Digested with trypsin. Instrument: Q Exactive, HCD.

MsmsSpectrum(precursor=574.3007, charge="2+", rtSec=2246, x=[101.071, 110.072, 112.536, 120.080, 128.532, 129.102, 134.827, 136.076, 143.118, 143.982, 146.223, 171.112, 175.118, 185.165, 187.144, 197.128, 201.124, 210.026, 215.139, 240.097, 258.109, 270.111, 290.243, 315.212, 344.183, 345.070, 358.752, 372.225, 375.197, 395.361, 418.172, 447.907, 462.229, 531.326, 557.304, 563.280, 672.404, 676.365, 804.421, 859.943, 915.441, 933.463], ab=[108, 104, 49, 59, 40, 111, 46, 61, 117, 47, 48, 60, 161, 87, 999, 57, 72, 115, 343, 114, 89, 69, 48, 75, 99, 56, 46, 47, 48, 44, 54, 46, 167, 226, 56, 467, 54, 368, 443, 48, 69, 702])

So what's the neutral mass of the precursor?
The value is 1146.587 Da, the product of (m/z − 1.00728) and 2.

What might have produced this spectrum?
TLEQLTSAER 99%

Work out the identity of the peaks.
187.144 a2
933.463 y8
563.280 y5
804.421 y7
676.365 y6
215.139 b2
462.229 y4
175.118 y1
240.097 internal-EQ-H2O
101.071 imm Q
344.183 b3
258.109 internal-EQ
915.441 y8-H2O
197.128 b2-H2O
375.197 y3

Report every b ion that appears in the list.
b2 and b3.

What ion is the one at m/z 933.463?
The peak at m/z 933.463 is assigned to y8, which represents the last 8 residues (EQLTSAER), charge 1+.